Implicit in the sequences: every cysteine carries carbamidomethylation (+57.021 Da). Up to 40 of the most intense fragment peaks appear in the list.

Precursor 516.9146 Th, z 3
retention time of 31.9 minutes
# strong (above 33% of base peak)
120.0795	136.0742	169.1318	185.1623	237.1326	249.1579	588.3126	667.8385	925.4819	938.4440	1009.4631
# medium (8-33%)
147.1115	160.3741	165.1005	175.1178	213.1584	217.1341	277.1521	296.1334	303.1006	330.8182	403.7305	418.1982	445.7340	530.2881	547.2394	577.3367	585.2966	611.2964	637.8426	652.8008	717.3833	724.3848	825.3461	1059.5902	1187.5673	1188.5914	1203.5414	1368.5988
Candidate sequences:
#1 IMTGHALMFEQDR: 0.99
Elemental formula: C66H105N19O20S2
Calculated monoisotopic mass: 1547.7225 Da
Precursor error: -0.3 ppm
Share of listed intensity explained: 34%
Bonds covered: 8 of 12
Observed mass: 1547.722 Da
Order not fixed by the main ion series: I1-M2, G4-H5, M8-F9, Q11-D12
Peak annotations:
ion	m/z
imm. F	120.0795
y1	175.1178
a2	217.1341
int. TGH	296.1334
y3	418.1982
y4	547.2394
b6	611.2964
y11^2	652.8008
b7	724.3848
y6	825.3461
y7	938.4440
y8	1009.4631
y10	1203.5414

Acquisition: The protein sample was treated with trypsin for digestion. Setup: Orbitrap Exploris 480, HCD.